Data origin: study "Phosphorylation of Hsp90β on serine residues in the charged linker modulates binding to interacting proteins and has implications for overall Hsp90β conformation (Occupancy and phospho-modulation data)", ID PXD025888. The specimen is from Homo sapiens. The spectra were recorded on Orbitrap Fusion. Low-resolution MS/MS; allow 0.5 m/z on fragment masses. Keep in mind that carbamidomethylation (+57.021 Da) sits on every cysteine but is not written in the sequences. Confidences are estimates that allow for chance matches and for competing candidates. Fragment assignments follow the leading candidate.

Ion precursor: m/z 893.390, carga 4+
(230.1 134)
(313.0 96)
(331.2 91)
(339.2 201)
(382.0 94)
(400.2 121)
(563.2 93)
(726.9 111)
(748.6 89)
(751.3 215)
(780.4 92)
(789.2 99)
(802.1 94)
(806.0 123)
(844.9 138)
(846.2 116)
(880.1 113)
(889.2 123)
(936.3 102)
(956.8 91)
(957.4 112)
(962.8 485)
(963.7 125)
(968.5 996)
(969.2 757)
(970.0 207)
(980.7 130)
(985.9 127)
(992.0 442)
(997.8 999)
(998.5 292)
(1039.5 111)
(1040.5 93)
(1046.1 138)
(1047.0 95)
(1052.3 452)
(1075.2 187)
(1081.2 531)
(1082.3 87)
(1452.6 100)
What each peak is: no assignments
First choice: no confident match